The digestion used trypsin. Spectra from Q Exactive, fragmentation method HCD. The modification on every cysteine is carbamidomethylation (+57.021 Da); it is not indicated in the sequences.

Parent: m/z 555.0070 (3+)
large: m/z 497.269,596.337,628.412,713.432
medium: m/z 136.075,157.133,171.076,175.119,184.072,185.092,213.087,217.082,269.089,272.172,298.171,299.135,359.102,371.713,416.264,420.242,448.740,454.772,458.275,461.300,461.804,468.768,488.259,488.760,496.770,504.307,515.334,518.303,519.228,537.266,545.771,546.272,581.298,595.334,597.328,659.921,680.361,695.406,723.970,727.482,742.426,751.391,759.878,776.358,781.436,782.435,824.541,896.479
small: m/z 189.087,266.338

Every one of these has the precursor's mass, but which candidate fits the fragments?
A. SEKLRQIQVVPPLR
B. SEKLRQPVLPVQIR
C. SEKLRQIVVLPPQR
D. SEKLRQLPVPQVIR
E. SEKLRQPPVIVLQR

Option: E; peptide: SEKLRQPPVIVLQR. Matched b and y ions per candidate: 7 for A, 11 for B, 7 for C, 8 for D and 15 for E.

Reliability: 99%
Ions assigned: y1 = 175.119 | y3 = 416.264 | y4 = 515.334 | y5 = 628.412 | y6 = 727.482 | y7 = 824.541 | y8^2+ = 461.300 | y11^2+ = 659.921 | y12^2+ = 723.970 | b2 = 217.082 | b6 = 742.426 | b6^2+ = 371.713 | b7^2+ = 420.242 | b8^2+ = 468.768 | b9^2+ = 518.303 | b5-17 = 597.328 | a2 = 189.087 | y8^2+ 13C = 461.804